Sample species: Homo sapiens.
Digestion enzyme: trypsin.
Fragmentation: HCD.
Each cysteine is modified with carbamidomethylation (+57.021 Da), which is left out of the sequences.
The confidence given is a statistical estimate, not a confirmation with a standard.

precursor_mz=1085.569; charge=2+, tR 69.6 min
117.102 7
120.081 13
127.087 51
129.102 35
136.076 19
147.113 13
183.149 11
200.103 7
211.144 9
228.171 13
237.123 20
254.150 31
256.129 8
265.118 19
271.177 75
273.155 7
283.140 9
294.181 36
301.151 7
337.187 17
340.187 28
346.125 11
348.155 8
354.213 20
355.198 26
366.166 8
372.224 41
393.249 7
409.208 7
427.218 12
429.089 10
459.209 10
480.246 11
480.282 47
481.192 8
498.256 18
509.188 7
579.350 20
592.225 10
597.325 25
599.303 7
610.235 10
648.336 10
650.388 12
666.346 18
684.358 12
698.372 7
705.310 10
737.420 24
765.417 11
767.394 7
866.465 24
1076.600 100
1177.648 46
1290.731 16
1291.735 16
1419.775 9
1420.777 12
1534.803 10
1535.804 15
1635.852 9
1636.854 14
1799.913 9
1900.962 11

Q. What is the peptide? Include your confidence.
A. (carb)-VKTYTDELTPIESAVSVFK - 0.98

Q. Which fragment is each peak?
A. imm. F (120.081) | y1-H2O (129.102) | imm. Y (136.076) | y1 (147.113) | internal PI-CO (183.149) | internal PI (211.144) | internal TY-CO (237.123) | b2-NH3 (254.150) | internal TY (265.118) | b2 (271.177) | y2 (294.181) | internal PIE (340.187) | internal TDE (346.125) | internal TYT-H2O (348.155) | b3-H2O (354.213) | b3-NH3 (355.198) | internal TYT (366.166) | b3 (372.224) | y3 (393.249) | internal PIES (427.218) | internal TDEL (459.209) | y4 (480.282) | internal TYTD (481.192) | internal PIESA (498.256) | internal YTDE (509.188) | y5 (579.350) | internal PIESAV (597.325) | y6 (650.388) | y7 (737.420) | y8 (866.465) | y10 (1076.600) | y11 (1177.648) | y12 (1290.731) | y12 13C (1291.735) | y13 (1419.775) | y13 13C (1420.777) | y14 (1534.803) | y14 13C (1535.804) | y15 (1635.852) | y15 13C (1636.854)

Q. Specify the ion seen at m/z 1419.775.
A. m/z 1419.775 is labelled y13, which refers to the last 13 residues (ELTPIESAVSVFK), charge 1+.

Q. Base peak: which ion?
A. mz=1076.600; ion=y10; description=the last 10 residues (PIESAVSVFK), charge 1+

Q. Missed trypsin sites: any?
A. Count: 1. Location: after K2.